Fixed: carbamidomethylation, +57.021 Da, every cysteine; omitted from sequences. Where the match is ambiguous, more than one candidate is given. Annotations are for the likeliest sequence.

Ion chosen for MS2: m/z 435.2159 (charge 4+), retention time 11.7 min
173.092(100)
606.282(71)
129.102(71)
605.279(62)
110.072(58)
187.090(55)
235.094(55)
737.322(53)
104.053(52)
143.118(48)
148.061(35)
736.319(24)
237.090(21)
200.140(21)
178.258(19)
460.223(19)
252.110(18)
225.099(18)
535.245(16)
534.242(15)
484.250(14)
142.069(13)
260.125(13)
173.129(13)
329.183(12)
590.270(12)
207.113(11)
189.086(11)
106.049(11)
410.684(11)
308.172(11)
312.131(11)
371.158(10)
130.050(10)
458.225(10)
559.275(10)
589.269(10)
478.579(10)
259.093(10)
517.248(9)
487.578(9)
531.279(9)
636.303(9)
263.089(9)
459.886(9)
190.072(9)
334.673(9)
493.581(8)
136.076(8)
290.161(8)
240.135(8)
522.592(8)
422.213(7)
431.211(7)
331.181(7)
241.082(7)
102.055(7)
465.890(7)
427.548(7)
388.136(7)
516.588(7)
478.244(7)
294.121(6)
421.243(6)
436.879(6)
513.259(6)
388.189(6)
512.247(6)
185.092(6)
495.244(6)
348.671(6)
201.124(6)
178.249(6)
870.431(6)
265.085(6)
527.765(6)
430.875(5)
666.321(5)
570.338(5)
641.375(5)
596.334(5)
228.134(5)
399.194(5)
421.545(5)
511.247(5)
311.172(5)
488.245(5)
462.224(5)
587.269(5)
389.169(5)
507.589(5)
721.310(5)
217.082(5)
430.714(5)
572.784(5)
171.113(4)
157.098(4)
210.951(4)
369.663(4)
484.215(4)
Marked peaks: 173.092 y2 +PG, 260.125 y3 +S, 484.215 y5 +SH, 171.113 b2 +GL, 308.172 b3 +H, 422.213 b4 +N, 559.275 b5 +H, 348.671 b6^2 +H, 399.194 b7^2 +T, 527.765 b9^2 +EK, 493.581 b13^3, 522.592 b14^3 +S, 666.321 y7-H2O, 290.161 b3-H2O, 143.118 a2, 531.279 a5, 430.714 prec-H2O^4, 294.121 int. SHS-H2O, 312.131 int. SHS, 389.169 int. HNH, 102.055 E immonium, 110.072 H immonium
Peptide: GLHNHHTEKSLSHSPG, very strong
Modifications: none
Molecular formula: C73H112N26O24
Precursor mass error: +0.1 ppm
Share of listed intensity explained: 24%
Bonds covered: 10 of 15
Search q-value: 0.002
Observed mass: 1736.834 Da
Peptide ends: one end was not made by the enzyme
Order not shown by the fragments: G1-L2, E8-K9, S10-L11, S12-H13, P15-G16

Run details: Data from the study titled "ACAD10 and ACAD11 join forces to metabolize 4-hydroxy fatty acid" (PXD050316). The sample comes from Homo sapiens. The study examines how ACAD10 and ACAD11 metabolize 4-hydroxy fatty acids and how ACAD10 is internally cleaved during maturation. This dataset contains proteomic analysis of HA-tagged ACAD10 pulled down from HepG2 cells, used to map the internal cleavage site of ACAD10 by searching with trypsin or GluC (semi-specific) digestion settings. The sample: material: cell lysate affinity pull-down; extract: anti-HA pull-down. The protein sample was treated with Glu-C for digestion. Peptides were fragmented with HCD and the spectra were recorded on Orbitrap Fusion Lumos.